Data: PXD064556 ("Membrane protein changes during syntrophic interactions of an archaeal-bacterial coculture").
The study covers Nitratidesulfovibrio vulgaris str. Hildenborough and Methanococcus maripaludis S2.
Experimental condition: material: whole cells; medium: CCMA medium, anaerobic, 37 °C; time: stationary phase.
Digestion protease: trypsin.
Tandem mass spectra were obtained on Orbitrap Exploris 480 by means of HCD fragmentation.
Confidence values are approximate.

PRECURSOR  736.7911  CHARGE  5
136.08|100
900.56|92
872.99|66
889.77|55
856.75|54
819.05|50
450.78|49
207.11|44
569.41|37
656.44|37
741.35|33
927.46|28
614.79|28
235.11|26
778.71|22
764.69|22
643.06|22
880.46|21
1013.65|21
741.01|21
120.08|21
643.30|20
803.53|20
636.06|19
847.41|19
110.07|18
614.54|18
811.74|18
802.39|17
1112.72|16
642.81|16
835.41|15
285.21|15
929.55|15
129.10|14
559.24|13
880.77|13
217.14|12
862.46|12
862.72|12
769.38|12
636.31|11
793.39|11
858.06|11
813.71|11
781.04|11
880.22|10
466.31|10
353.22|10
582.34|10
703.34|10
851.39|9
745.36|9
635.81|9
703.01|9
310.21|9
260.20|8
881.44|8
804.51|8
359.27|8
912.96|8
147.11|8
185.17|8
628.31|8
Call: YADEIDRSALFHAMKEYYHNIVLPFSPIVLK
How sure: 90%
Formula: C173H259N41O46S
Precursor mass error: +7.7 ppm
Intensity explained: 53%
Protein's organism: Nitratidesulfovibrio vulgaris
Precursor neutral mass: 3678.919 Da
Stretches of unproven order: Y1-A2, D3-A13, M14-H19, P24-F25, P27-I28
Assigned peaks:
- 147.11: y1 +K
- 260.20: y2 +L
- 359.27: y3 +V
- 569.41: y5 +PI
- 285.21: y5++
- 656.44: y6 +S
- 900.56: y8 +PF
- 450.78: y8++
- 1013.65: y9 +L
- 1112.72: y10 +V
- 235.11: b2 +YA
- 745.36: b13++
- 781.04: b19+++
- 819.05: b20+++ +N
- 856.75: b21+++ +I
- 889.77: b22+++ +V
- 927.46: b23+++ +L
- 129.10: y1-H2O
- 207.11: a2
- 310.21: internal-VLP
- 110.07: imm(H)
- 120.08: imm(F)
- 136.08: imm(Y)